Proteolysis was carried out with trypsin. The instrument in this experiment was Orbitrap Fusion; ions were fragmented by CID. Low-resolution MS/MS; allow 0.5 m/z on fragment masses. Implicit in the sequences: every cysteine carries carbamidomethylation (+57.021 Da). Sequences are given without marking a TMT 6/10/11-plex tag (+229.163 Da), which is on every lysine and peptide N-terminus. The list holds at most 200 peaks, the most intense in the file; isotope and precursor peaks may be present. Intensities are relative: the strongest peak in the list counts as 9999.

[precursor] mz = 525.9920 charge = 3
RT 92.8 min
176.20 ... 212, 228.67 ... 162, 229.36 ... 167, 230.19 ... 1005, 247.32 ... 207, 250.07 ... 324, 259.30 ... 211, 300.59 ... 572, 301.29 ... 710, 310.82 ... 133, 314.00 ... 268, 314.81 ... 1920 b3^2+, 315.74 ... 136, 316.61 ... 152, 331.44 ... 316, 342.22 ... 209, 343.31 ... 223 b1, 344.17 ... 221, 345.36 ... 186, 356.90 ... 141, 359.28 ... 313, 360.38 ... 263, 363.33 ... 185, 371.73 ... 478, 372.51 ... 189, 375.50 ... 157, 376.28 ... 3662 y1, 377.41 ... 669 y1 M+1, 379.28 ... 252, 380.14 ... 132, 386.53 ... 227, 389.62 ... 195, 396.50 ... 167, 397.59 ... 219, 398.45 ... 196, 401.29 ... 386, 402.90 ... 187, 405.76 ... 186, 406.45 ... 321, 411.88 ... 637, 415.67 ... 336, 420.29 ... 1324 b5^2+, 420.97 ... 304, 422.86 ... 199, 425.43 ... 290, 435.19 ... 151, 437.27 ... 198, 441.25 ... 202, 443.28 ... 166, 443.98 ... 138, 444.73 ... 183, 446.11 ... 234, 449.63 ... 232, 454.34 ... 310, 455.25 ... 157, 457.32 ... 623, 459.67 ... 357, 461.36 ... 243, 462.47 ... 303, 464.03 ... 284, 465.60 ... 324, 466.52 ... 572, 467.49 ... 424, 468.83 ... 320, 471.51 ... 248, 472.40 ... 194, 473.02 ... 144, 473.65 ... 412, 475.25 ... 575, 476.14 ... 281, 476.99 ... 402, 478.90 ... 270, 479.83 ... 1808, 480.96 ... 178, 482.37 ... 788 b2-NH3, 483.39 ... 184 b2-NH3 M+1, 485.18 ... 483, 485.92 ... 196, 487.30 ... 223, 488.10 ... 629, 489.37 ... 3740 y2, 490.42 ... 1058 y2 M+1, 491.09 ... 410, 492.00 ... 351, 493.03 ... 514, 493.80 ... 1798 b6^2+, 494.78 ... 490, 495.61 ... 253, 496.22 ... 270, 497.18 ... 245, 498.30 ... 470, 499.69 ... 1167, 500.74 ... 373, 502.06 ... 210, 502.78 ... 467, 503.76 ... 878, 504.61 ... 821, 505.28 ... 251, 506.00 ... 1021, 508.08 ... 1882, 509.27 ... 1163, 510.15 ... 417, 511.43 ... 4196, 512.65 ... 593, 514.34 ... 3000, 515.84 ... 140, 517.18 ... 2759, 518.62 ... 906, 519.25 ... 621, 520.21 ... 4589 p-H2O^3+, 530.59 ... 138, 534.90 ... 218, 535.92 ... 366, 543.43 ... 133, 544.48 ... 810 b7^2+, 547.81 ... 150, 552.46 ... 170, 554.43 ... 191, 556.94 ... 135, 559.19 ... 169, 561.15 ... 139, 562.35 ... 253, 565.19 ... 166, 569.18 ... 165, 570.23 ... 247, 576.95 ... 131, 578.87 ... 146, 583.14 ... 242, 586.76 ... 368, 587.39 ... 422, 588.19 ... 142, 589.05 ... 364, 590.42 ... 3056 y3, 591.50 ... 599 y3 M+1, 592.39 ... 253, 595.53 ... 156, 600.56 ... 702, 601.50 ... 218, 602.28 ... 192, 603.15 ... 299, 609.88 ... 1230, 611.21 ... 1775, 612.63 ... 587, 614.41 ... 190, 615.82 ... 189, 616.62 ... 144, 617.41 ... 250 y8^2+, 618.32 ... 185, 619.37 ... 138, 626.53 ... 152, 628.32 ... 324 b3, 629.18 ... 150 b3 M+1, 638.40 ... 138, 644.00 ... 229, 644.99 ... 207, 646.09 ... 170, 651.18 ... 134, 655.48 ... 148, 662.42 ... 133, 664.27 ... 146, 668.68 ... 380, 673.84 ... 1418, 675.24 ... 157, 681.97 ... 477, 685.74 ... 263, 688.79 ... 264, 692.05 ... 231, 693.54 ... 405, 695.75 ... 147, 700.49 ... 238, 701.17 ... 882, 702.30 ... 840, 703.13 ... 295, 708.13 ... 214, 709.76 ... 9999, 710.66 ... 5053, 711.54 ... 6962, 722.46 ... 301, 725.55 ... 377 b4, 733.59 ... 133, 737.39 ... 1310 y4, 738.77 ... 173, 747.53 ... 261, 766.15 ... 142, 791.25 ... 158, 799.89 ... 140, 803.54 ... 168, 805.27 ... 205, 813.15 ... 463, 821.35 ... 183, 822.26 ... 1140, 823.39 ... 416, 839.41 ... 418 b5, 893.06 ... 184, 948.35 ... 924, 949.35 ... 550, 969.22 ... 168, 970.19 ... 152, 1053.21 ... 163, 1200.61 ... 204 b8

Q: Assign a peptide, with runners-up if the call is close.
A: {"LREPNFTLK": "99%"}

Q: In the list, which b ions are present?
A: b1, b3, b4, b5, b6, b7 and b8.